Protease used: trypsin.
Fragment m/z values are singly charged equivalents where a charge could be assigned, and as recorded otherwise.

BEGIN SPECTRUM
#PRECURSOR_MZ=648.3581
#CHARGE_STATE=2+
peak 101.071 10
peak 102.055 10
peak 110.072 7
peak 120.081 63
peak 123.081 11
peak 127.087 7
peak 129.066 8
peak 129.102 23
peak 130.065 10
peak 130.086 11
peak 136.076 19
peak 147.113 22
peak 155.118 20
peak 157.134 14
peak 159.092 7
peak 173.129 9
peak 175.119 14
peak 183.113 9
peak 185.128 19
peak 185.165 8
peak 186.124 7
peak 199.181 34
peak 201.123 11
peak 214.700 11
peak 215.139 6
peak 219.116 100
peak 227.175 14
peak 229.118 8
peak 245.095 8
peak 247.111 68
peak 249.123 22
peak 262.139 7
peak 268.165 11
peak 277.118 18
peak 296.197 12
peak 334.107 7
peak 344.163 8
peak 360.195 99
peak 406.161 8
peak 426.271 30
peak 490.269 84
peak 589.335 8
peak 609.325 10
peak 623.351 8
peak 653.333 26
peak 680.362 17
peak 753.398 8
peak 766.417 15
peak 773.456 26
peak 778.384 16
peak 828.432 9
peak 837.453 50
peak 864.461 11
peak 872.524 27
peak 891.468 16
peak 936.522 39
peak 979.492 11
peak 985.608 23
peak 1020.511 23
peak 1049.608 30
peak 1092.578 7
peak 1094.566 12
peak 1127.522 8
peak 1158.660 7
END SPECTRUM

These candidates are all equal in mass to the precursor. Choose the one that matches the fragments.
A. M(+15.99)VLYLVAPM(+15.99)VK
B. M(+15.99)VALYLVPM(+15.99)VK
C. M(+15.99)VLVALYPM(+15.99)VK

M(+15.99)VLVALYPM(+15.99)VK (C). Counting the matched b and y ions gives 7 for A, 5 for B and 9 for C.

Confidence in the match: almost certain, 99%
Peak identities: 129.102 is y(1)-H2O, 130.086 is y(1)-NH3, 136.076 is immonium Y, 147.113 is y(1), 157.134 is internal AL-CO, 183.113 is b(2)-CH4SO, 185.128 is internal AL, 219.116 is a(2), 245.095 is internal PM(+15.99), 247.111 is b(2), 296.197 is b(3)-CH4SO, 344.163 is internal PM(+15.99)V, 360.195 is b(3), 426.271 is y(4)-CH4SO, 490.269 is y(4), 589.335 is y(5)-CH4SO, 653.333 is y(5), 766.417 is y(6), 773.456 is y(7)-CH4SO, 837.453 is y(7), 872.524 is y(8)-CH4SO, 936.522 is y(8), 985.608 is y(9)-CH4SO, 1049.608 is y(9)